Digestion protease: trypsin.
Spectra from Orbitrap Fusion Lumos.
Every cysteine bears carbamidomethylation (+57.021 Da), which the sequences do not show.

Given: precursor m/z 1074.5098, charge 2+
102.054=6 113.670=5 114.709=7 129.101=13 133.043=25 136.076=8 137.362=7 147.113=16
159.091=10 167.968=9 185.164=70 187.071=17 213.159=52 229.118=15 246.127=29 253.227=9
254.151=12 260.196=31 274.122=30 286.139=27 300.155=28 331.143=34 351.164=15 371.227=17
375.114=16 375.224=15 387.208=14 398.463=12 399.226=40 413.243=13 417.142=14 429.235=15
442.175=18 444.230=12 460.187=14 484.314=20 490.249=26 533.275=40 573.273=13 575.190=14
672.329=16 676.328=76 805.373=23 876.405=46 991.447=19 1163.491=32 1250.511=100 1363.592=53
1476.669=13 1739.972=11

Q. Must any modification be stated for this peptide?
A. No.

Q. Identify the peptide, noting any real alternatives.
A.
#1 IVEGICLLSGDDAEWDDLK [99%]

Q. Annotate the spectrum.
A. imm. E (102.054) | y1-H2O (129.101) | imm. C(cam) (133.043) | y1 (147.113) | imm. W (159.091) | a2 (185.164) | internal-EG (187.071) | b2 (213.159) | internal-VE (229.118) | internal-IC-CO (246.127) | y2 (260.196) | internal-IC (274.122) | internal-VEG (286.139) | internal-EGI (300.155) | internal-GIC (331.143) | a4 (371.227) | internal-SGDD (375.114) | y3 (375.224) | b4 (399.226) | internal-WDD (417.142) | internal-EGIC (460.187) | y4 (490.249) | b6 (672.329) | y5 (676.328) | y6 (805.373) | y7 (876.405) | y8 (991.447) | y10 (1163.491) | y11 (1250.511) | y12 (1363.592) | y13 (1476.669)